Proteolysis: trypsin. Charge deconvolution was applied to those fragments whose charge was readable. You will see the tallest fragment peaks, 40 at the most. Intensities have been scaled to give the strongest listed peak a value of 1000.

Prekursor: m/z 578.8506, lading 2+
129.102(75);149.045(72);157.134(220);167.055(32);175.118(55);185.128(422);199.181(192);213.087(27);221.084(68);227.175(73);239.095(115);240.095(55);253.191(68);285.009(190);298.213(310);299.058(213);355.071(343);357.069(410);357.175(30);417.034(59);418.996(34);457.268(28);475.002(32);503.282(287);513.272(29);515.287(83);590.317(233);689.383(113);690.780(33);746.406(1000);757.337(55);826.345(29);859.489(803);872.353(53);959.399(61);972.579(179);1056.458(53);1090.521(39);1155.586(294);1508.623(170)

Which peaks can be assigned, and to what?
503.28 y5, 590.32 y6 +S, 689.38 y7 +V, 746.41 y8 +G, 859.49 y9 +L, 972.58 y10 +I, 185.13 b2 +AL, 298.21 b3 +I, 129.10 y1-H2O, 157.13 a2, 199.18 int(LI-CO), 227.18 int(LI), 357.18 int(SPTA)

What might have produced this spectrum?
  ALILGVSPTASK - 0.99

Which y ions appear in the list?
y5, y6, y7, y8, y9 and y10.